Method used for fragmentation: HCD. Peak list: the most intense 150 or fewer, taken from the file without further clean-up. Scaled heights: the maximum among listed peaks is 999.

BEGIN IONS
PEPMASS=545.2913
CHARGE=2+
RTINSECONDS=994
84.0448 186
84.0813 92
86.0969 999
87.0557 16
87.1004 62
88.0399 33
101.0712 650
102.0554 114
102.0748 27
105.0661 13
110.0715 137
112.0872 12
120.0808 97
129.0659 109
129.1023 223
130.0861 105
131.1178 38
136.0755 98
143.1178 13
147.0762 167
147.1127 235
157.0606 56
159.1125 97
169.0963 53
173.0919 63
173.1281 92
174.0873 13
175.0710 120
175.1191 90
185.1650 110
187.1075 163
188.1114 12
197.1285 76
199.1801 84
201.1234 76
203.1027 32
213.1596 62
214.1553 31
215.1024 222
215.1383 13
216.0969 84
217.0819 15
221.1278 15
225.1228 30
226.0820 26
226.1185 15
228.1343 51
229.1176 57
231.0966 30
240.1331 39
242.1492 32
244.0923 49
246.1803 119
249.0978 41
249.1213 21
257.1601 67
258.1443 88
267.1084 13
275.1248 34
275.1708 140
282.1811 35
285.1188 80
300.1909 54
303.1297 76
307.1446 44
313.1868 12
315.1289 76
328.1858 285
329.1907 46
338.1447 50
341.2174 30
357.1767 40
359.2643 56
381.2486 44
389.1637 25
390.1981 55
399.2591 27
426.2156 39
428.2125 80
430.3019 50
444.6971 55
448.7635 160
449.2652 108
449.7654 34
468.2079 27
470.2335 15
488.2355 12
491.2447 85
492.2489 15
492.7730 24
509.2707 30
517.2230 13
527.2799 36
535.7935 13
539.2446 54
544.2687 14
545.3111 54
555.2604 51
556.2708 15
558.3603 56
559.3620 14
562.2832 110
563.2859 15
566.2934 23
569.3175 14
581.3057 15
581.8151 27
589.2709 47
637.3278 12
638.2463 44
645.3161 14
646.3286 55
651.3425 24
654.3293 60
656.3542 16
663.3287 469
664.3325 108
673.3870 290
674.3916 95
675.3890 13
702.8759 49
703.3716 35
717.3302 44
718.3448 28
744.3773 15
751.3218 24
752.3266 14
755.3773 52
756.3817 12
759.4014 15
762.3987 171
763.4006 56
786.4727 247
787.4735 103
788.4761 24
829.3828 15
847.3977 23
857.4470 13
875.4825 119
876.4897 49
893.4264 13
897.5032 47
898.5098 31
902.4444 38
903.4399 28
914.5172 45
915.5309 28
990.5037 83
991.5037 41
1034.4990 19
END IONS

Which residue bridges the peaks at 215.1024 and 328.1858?
Subtraction gives 113.0834, which matches the residue mass of leucine or isoleucine (L/I) (113.0841).

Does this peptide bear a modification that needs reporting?
Nope.

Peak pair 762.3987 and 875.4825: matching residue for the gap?
The gap is 113.0838, which matches leucine or isoleucine (L/I), residue mass 113.0841.

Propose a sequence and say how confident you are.
1. VDLVTATDQK, probability 0.99

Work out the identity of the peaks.
84.0448	imm. Q-NH3
84.0813	imm. K-NH3
86.0969	imm. L/I
87.1004	imm. L/I isotope
88.0399	imm. D
101.0712	imm. Q
102.0748	imm. Q isotope
129.1023	y1-H2O
130.0861	y1-NH3
147.1127	y1
187.1075	a2
188.1114	a2 isotope
215.1024	b2
257.1601	y2-H2O
258.1443	y2-NH3
275.1708	y2
300.1909	a3
328.1858	b3
329.1907	b3 isotope
389.1637	internal TATD
390.1981	y3
491.2447	y4
492.2489	y4 isotope
562.2832	y5
563.2859	y5 isotope
645.3161	y6-H2O
663.3287	y6
664.3325	y6 isotope
762.3987	y7
763.4006	y7 isotope
875.4825	y8
876.4897	y8 isotope
990.5037	y9
991.5037	y9 isotope

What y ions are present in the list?
y1, y2, y3, y4, y5, y6, y7, y8 and y9.